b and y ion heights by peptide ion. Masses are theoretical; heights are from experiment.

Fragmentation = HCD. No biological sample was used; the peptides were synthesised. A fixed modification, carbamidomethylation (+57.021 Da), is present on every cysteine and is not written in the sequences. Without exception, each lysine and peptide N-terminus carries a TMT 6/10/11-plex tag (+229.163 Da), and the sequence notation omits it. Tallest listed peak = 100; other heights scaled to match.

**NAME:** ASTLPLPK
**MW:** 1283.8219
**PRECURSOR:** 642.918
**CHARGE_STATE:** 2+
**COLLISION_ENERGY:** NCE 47
No.,Product m/z,abundance,Ion
1,301.207,22.0,b_1
2,376.276,18.0,y_1
3,388.239,31.0,b_2
4,473.328,100.0,y_2
5,489.287,54.0,b_3
6,586.413,5.0,y_3
7,602.371,30.0,b_4
8,683.465,10.0,y_4
9,699.424,4.0,b_5
10,812.508,2.0,b_6

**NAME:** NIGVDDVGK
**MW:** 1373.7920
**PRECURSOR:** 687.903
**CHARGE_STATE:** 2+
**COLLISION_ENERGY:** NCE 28
No.,Product m/z,abundance,Ion
1,344.213,79.0,b_1
2,376.276,17.0,y_1
3,433.297,43.0,y_2
4,457.297,66.0,b_2
5,514.319,21.0,b_3
6,516.300,2.0,y_8^2
7,532.366,100.0,y_3
8,613.387,28.0,b_4
9,647.393,64.0,y_4
10,728.414,60.0,b_5
11,762.419,28.0,y_5
12,843.441,54.0,b_6
13,861.488,7.0,y_6
14,918.509,42.0,y_7
15,942.509,10.0,b_7
16,999.531,3.0,b_8
17,1031.593,15.0,y_8

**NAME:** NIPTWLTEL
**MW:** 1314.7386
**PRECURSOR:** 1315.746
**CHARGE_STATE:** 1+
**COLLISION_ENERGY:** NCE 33
No.,Product m/z,abundance,Ion
1,344.213,79.0,b_1
2,362.192,2.0,y_3
3,457.297,100.0,b_2
4,554.350,4.0,b_3
5,655.398,18.0,b_4
6,841.477,14.0,b_5
7,859.456,5.0,y_7
8,954.561,8.0,b_6
9,972.540,2.0,y_8
10,1055.609,3.0,b_7

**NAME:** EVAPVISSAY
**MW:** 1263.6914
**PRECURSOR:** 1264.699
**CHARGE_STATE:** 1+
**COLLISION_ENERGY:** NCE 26
No.,Product m/z,abundance,Ion
1,359.213,13.0,b_1
2,458.281,32.0,b_2
3,529.318,100.0,b_3
4,540.266,3.0,y_5
5,626.371,9.0,b_4
6,725.440,66.0,b_5
7,736.388,29.0,y_7
8,807.425,12.0,y_8
9,838.524,90.0,b_6
10,906.493,3.0,y_9
11,925.556,41.0,b_7
12,1012.588,30.0,b_8
13,1083.625,50.0,b_9

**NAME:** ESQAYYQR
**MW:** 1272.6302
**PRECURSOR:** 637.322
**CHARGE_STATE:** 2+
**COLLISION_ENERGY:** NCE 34
No.,Product m/z,abundance,Ion
1,175.119,73.0,y_1
2,303.178,9.0,y_2
3,359.213,40.0,b_1
4,446.245,7.0,b_2
5,466.241,11.0,y_3
6,574.303,26.0,b_3
7,629.304,26.0,y_4
8,645.341,78.0,b_4
9,700.341,16.0,y_5
10,808.404,100.0,b_5
11,828.400,9.0,y_6
12,915.432,53.0,y_7
13,971.467,39.0,b_6
14,1099.526,40.0,b_7

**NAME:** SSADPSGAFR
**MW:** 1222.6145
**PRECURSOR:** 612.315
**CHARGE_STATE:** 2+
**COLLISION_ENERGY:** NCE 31
No.,Product m/z,abundance,Ion
1,175.119,5.0,y_1
2,317.202,2.0,b_1
3,404.234,1.0,b_2
4,475.271,2.0,b_3
5,590.298,83.0,b_4
6,634.331,100.0,y_6
7,774.383,1.0,b_6
8,831.405,3.0,b_7
9,902.442,7.0,b_8
10,907.427,2.0,y_9
11,1049.510,3.0,b_9

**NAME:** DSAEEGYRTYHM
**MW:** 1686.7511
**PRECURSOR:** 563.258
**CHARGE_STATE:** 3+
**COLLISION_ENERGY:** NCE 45
No.,Product m/z,abundance,Ion
1,150.058,36.0,y_1
2,287.117,63.0,y_2
3,345.197,80.0,b_1
4,432.229,100.0,b_2
5,450.181,5.0,y_3
6,503.266,87.0,b_3
7,551.228,3.0,y_4
8,569.272,82.0,b_8^2
9,619.796,21.0,b_9^2
10,632.309,66.0,b_4
11,701.328,7.0,b_10^2
12,707.329,3.0,y_5
13,761.352,25.0,b_5
14,818.373,33.0,b_6
15,870.393,2.0,y_6
16,927.414,6.0,y_7
17,981.436,13.0,b_7
18,1056.457,6.0,y_8
19,1185.499,1.0,y_9

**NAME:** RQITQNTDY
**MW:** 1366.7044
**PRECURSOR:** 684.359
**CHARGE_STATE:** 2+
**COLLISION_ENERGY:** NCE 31
No.,Product m/z,abundance,Ion
1,182.081,3.0,y_1
2,297.108,4.0,y_2
3,364.734,1.0,b_4^2
4,386.271,2.0,b_1
5,428.764,4.0,b_5^2
6,485.785,12.0,b_6^2
7,512.199,1.0,y_4
8,536.309,11.0,b_7^2
9,593.823,100.0,b_8^2
10,627.414,4.0,b_3
11,728.462,3.0,b_4
12,856.520,4.0,b_5
13,970.563,6.0,b_6
14,1071.611,2.0,b_7
15,1186.638,3.0,b_8